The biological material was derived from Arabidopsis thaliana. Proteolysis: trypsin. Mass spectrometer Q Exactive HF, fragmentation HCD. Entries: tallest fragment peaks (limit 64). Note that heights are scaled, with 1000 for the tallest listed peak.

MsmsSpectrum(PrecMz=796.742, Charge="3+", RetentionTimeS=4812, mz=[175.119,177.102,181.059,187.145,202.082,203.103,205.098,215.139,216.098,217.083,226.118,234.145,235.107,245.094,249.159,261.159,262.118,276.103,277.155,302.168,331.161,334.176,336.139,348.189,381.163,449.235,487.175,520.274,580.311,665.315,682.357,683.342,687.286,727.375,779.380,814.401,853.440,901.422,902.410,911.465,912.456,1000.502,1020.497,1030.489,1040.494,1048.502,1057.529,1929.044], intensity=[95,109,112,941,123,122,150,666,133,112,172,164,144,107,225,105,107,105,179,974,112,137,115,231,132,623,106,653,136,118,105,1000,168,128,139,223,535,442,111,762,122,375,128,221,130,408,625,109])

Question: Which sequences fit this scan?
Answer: TILSQDQDFIAVGFGIYATNSK
Confidence: 0.99

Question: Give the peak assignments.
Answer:
177.10	int(GF-CO)
187.15	a(2)+
202.08	int(NS)
205.10	int(GF)
215.14	b(2)+
216.10	int(SQ)
234.15	y(2)+
235.11	int(YA)
249.16	int(IY-CO)
261.16	int(FI)
262.12	int(GFG)
277.16	int(IY)
331.16	y(3)-NH3+
334.18	int(GIY)
348.19	y(3)+
449.24	y(4)+
487.18	int(QDQD)
520.27	y(5)+
665.32	y(6)-H2O+
683.34	y(6)+
779.38	y(7)-NH3+
853.44	y(8)+
901.42	b(8)+
1000.50	y(9)+
1020.50	a(9)+
1030.49	b(9)-H2O+
1040.49	y(10)-NH3+
1048.50	b(9)+
1057.53	y(10)+

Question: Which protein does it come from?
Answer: Vicilin-like seed storage protein At3g22640 (PAP85, Q9LUJ7), residues 396 to 417 (not unique: other genes encoding it, 2).